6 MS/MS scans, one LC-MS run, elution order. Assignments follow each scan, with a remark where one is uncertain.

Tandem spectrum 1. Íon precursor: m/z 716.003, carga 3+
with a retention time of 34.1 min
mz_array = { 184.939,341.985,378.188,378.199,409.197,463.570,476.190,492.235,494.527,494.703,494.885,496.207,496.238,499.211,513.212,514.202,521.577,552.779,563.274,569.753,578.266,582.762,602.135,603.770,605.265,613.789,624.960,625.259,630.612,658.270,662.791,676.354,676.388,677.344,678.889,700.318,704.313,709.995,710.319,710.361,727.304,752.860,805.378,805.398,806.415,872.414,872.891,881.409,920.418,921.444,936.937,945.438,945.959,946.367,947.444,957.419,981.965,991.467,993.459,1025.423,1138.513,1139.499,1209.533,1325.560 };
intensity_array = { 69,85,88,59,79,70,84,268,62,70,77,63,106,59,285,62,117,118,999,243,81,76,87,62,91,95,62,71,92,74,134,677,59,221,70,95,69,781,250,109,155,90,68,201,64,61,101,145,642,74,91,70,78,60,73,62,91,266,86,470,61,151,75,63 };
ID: (cam)-QAQQERDELADEIANSSGK
Assignment confidence: 0.30
Runners-up: anything else [0.70]
Fragment annotation:
y_4	378.199
y_5	492.235
y_6	563.274
y_7	676.354
y_8	805.398
y_9	920.418
y_10	991.467
y_10^2+	496.238
y_11^2+	552.779
y_14^2+	752.860
y_16^2+	881.409
y_17^2+	945.438
b_9^2+	578.266
b_10^2+	613.789
y_16-H2O^2+	872.414
y_16-NH3^2+	872.891
y_17-NH3^2+	936.937
b_4-NH3	496.207
b_5-NH3	625.259
b_8-NH3	1025.423
b_8-NH3^2+	513.212
b_9-NH3	1138.513
b_9-NH3^2+	569.753
b_10-NH3	1209.533
b_10-NH3^2+	605.265
b_11-NH3^2+	662.791
b_12-NH3^2+	727.304
precursor-H2O^3+	709.995
precursor-NH3^3+	710.319

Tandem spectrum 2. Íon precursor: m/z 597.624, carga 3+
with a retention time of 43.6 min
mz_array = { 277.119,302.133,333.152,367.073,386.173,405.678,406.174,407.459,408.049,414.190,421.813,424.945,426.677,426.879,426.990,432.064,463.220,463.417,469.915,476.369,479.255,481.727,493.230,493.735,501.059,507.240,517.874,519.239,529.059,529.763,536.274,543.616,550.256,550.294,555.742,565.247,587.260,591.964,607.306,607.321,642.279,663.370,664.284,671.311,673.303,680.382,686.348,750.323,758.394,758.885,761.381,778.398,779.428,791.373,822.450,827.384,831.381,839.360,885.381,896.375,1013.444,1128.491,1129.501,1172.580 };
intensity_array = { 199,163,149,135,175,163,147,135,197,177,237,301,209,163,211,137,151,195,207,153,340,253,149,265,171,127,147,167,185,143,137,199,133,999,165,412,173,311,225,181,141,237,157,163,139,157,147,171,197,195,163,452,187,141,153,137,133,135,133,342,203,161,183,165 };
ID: FEEH(cam)VQSVDIAAFNK
Assignment confidence: 0.20
Runners-up: (cam)-FEEHVQSVDIAAFNK [0.10]; anything else [0.70]
The site of the modification is ambiguous.
Fragment annotation, taking the likeliest candidate:
y_4	479.255
y_5	550.294
y_6	663.370
y_7	778.398
b_2	277.119
b_6	827.384
b_6^2+	414.190
b_8^2+	507.240
b_9	1128.491
y_7-NH3	761.381
b_6-NH3^2+	405.678
b_7-H2O	896.375
b_9-H2O^2+	555.742
precursor-NH3^3+	591.964
int. SVD	302.133
int. AFN	333.152
b_9 isotope	1129.501

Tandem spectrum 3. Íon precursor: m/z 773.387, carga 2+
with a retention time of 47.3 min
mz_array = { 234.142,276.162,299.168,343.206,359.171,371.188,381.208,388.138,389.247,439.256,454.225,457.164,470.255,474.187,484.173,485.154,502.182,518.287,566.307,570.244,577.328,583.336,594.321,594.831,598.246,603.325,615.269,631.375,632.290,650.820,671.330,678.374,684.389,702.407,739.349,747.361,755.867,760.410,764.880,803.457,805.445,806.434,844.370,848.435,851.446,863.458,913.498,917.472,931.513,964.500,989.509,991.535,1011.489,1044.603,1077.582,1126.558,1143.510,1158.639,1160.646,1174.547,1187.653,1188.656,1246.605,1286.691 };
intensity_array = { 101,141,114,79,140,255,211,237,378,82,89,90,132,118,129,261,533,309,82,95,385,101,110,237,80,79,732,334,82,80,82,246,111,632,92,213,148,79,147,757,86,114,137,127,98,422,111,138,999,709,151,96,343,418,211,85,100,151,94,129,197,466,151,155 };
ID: (cam)-SDQNLQTALELTR
Assignment confidence: 0.65
Runners-up: SD(cam)QNLQTALELTR [0.05]; anything else [0.30]
The site of the modification is ambiguous.
Fragment annotation, taking the likeliest candidate:
y_2	276.162
y_3	389.247
y_4	518.287
y_5	631.375
y_6	702.407
y_7	803.457
y_8	931.513
y_9	1044.603
y_10	1158.639
y_11	1286.691
b_3	388.138
b_4	502.182
b_5	615.269
b_7	844.370
y_6-H2O	684.389
y_8-H2O	913.498
b_4-H2O	484.173
b_4-NH3	485.154
b_5-NH3	598.246
a_4	474.187
precursor-NH3^2+	764.880

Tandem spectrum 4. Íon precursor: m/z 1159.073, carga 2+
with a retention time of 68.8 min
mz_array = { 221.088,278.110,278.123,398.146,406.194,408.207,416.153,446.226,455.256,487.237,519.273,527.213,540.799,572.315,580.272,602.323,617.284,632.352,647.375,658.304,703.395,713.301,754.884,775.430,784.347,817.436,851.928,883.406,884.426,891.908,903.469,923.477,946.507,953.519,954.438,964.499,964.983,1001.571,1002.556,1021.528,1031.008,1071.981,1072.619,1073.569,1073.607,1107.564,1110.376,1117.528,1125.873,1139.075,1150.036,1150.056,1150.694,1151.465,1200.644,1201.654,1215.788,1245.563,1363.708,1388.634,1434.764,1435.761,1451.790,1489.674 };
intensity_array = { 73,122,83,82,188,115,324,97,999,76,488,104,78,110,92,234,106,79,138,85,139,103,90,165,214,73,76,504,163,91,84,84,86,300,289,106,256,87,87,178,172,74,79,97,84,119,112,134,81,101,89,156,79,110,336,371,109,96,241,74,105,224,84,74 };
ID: (cam)-SINPDEAVAYGAAVQAAILSGDK
Assignment confidence: 0.70
Runners-up: anything else [0.30]
Fragment annotation:
y_4	406.194
y_5	519.273
y_6	632.352
y_7	703.395
y_10	1001.571
y_11	1072.619
y_12^2+	572.315
y_13	1200.644
y_14	1363.708
y_15	1434.764
b_6	713.301
b_7	784.347
b_8	883.406
b_9	954.438
b_10	1117.528
b_12	1245.563
y_20-H2O^2+	964.499
y_20-NH3^2+	964.983
y_21-H2O^2+	1021.528
precursor-H2O^2+	1150.056
y_13 isotope	1201.654

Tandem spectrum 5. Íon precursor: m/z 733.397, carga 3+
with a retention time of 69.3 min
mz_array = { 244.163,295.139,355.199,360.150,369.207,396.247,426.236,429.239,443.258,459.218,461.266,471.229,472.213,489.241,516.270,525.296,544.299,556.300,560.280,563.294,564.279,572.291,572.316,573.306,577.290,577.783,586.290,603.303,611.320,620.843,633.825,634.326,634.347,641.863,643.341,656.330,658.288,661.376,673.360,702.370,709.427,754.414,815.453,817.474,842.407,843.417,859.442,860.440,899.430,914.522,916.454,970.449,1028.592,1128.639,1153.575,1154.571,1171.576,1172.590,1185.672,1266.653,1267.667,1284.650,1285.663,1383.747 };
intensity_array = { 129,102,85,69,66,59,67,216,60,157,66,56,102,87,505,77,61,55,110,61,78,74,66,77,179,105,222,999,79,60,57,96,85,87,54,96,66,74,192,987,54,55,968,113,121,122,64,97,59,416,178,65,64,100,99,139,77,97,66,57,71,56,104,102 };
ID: LDKAQIHDLVLVGGSTRIPK with a calcium ion in place of two protons (+37.947 Da); the site is not settled
Assignment confidence: 0.40
Runners-up: anything else [0.60]
Fragment annotation:
y_2	244.163
y_8	815.453
y_9	914.522
b_5	556.300
b_10	1171.576
b_10^2+	586.290
b_11	1284.650
b_12	1383.747
b_16^2+	843.417
b_10-H2O	1153.575
b_10-NH3	1154.571
b_10-H2O^2+	577.290
b_10-NH3^2+	577.783
b_11-H2O	1266.653
b_11-H2O^2+	633.825
b_11-NH3^2+	634.326
b_11-H2O isotope	1267.667

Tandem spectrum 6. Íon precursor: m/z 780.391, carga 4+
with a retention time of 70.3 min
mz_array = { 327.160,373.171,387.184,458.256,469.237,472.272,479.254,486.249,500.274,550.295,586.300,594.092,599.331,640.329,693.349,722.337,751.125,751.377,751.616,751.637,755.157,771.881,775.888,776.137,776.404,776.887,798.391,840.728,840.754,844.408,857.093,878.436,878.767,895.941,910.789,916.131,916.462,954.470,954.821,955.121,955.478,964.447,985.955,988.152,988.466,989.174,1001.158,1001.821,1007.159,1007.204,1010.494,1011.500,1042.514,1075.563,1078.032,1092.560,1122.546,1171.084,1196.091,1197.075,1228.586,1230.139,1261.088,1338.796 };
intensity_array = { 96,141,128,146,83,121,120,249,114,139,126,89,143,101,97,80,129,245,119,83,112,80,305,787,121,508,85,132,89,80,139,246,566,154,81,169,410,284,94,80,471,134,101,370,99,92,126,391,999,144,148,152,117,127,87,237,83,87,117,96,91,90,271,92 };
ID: VGTDLLEEEITKFEEH(cam)VQSVDIAAFNK
Assignment confidence: 0.60
Runners-up: VGTDLLEEEITKFEE(cam)HVQSVDIAAFNK [0.05]; VGTDLLEEEITKFE(cam)EHVQSVDIAAFNK [0.05]; anything else [0.30]
The site of the modification is ambiguous.
Fragment annotation, taking the likeliest candidate:
y_4	479.254
y_5	550.295
y_10	1092.560
y_12^2+	693.349
y_15^2+	895.941
y_16^3+	640.329
y_17^2+	1010.494
y_20^2+	1196.091
y_21^3+	840.754
y_22^3+	878.436
y_23^3+	916.131
y_24^3+	954.470
y_25^3+	988.152
y_26^3+	1007.159
b_4	373.171
b_5	486.249
b_6	599.331
b_16^2+	964.447
b_18^2+	1078.032
b_20^2+	1171.084
b_21^2+	1228.586
b_22^3+	857.093
y_19-H2O^2+	1122.546
b_16-H2O^2+	955.478
a_5	458.256
precursor-H2O^4+	775.888
precursor-NH3^4+	776.137
int. GTDL	387.184
int. EITK	472.272
y_22^3+ isotope	878.767
y_23^3+ isotope	916.462

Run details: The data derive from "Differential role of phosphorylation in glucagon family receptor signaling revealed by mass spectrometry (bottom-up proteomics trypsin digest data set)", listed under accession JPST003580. The sample was taken from Homo sapiens. Conditions of this sample: strain: FreeStyle 293-F; material: cells; treatment: vehicle (DMSO); time: 10 min. Proteolytic enzyme: trypsin.